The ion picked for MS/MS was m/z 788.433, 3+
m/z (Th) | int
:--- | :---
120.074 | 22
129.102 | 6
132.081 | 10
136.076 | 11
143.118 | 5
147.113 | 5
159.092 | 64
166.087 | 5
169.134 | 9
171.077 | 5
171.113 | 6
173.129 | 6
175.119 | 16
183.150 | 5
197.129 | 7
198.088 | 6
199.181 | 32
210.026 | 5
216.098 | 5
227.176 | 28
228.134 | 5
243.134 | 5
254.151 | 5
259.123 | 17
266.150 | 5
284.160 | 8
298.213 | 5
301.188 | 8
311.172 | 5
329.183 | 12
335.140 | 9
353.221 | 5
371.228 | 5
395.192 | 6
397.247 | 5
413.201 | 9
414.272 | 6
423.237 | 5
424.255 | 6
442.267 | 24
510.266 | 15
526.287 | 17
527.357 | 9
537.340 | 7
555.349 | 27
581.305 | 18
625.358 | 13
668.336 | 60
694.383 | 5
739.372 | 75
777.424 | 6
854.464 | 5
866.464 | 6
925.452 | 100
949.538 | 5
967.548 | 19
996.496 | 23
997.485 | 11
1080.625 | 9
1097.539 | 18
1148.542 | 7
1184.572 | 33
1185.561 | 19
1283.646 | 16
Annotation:
- 143.118: int GL-CO
- 159.092: imm. W
- 169.134: int VP-CO
- 171.113: int GL
- 175.119: y_1+
- 197.129: int VP
- 198.088: int ASG-H2O
- 199.181: a_2+
- 216.098: int ASG
- 227.176: b_2+
- 243.134: int EL
- 266.150: int SVP-H2O
- 284.160: int SVP
- 298.213: b_3+
- 329.183: int LASG
- 397.247: int LSVP
- 413.201: int SVPE
- 414.272: a_5+
- 423.237: y_3+
- 424.255: b_5-H2O+
- 442.267: b_5+
- 510.266: y_4+
- 526.287: int PELVS
- 527.357: a_6+
- 537.340: b_6-H2O+
- 555.349: b_6+
- 581.305: y_5+
- 668.336: y_6+
- 739.372: y_7+
- 925.452: y_8+
- 949.538: b_10-H2O+
- 967.548: b_10+
- 996.496: y_9+
- 1080.625: b_11+
- 1097.539: y_10+
- 1184.572: y_11+
- 1283.646: y_12+
Candidate peptides: {"ILASGLSVPELVSTAWASASTFR": 0.99}
Modifications: none
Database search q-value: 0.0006
Stretches of unproven order: S4-G5, S7-E10, T21-F22

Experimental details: The proteins were cleaved with trypsin. Spectra from Q Exactive.